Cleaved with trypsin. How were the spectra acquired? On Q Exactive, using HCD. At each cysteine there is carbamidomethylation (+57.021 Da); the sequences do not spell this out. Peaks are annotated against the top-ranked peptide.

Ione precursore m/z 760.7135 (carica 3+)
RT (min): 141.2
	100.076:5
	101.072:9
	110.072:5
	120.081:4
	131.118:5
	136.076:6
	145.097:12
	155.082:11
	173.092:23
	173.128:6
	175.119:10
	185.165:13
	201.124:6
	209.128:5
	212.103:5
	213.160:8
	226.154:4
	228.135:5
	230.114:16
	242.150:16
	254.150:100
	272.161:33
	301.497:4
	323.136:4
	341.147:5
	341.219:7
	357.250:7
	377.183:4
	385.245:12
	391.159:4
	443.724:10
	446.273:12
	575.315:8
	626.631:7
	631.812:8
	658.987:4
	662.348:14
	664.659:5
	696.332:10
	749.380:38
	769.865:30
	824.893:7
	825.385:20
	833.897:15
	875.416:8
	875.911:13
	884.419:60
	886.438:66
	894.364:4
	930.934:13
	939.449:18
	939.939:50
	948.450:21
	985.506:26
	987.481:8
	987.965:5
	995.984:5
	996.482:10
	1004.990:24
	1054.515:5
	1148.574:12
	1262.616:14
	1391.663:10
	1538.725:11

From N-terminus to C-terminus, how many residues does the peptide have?
Length: 20 residues.

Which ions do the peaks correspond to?
ion	m/z
imm Q	101.072
imm H	110.072
imm F	120.081
imm Y	136.076
a2	145.097
b2-H2O	155.082
b2	173.092
internal TV-CO	173.128
y1	175.119
internal VL-CO	185.165
internal TV	201.124
internal QT-H2O	212.103
internal VL	213.160
internal QT	230.114
internal LQ	242.150
b3-H2O	254.150
b3	272.161
internal VLQ	341.219
a4	357.250
internal TQF	377.183
b4	385.245
internal FEN	391.159
y8²⁺	443.724
y4	446.273
y5	575.315
y11²⁺	631.812
y6	662.348
y12²⁺	696.332
y7	749.380
y13²⁺	769.865
y14-H2O²⁺	824.893
y14-NH3²⁺	825.385
y14²⁺	833.897
y15-H2O²⁺	875.416
y15-NH3²⁺	875.911
y15²⁺	884.419
y8	886.438
y16-H2O²⁺	939.449
y16-NH3²⁺	939.939
y16²⁺	948.450
y9	985.506
b18-H2O²⁺	987.965
y17-H2O²⁺	995.984
y17-NH3²⁺	996.482
y17²⁺	1004.990
y10	1148.574
y11	1262.616
y12	1391.663
y13	1538.725

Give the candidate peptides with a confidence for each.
{"ATVLQTQFENYVHSSEGTIR": 0.99}